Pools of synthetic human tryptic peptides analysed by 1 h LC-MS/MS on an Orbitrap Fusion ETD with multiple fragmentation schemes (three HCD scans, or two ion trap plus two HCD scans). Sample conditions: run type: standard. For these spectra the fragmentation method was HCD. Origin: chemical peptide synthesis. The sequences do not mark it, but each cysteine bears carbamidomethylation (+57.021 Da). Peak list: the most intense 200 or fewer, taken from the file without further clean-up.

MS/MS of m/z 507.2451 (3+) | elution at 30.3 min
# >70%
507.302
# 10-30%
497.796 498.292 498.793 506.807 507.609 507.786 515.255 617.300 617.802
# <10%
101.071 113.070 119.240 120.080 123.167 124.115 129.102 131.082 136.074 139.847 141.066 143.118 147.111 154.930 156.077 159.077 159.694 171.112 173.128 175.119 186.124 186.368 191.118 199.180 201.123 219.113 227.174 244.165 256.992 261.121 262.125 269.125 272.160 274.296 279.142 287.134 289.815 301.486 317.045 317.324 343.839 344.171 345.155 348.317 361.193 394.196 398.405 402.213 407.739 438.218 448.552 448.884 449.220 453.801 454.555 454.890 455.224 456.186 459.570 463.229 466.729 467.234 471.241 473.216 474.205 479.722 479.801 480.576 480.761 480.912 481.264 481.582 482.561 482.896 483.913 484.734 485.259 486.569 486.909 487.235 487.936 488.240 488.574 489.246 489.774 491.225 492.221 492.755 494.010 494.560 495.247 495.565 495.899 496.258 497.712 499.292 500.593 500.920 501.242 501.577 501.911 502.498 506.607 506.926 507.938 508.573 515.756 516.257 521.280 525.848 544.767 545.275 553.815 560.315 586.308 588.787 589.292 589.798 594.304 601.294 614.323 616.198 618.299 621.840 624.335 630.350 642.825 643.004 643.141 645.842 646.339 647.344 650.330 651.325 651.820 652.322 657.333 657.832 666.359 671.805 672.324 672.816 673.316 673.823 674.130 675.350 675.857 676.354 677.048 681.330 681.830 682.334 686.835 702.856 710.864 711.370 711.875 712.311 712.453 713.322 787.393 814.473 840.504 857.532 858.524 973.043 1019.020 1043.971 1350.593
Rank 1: GTQGFPGPCTWRR (prob. 0.99)
PTMs: only the fixed ones
Chemical formula: C66H98N22O18S
Share of listed intensity explained: 31%
Measured neutral mass: 1518.713 Da
Order taken from the database: P8-R12
Fragment annotation: 101.07 -> Imm-Q, 120.08 -> Imm-F, 131.08 -> a2, 141.07 -> b2-H2O, 159.08 -> b2, 175.12 -> y1, 269.13 -> b3-H2O, 287.13 -> b3, 438.22 -> y6++, 454.56 -> y11+++, 454.89 -> y11+++ 13C, 455.22 -> y11+++ 13C2, 463.23 -> a5, 466.73 -> y7++, 467.23 -> y7++ 13C, 473.22 -> b5-H2O, 488.24 -> y12+++, 488.57 -> y12+++ 13C, 491.23 -> b5, 499.29 -> y3-H2O, 501.24 -> precursor-H2O+++, 501.58 -> precursor-H2O+++ 13C, 501.91 -> precursor-H2O+++ 13C2, 515.26 -> y8++, 515.76 -> y8++ 13C, 516.26 -> y8++ 13C2, 588.79 -> y9++, 589.29 -> y9++ 13C, 589.80 -> y9++ 13C2, 617.30 -> y10++, 617.80 -> y10++ 13C, 618.30 -> y10++ 13C2, 672.32 -> y11-H2O++, 672.82 -> y11-NH3++, 673.32 -> y11-NH3++ 13C, 673.82 -> y11-NH3++ 13C2, 681.33 -> y11++, 681.83 -> y11++ 13C, 682.33 -> y11++ 13C2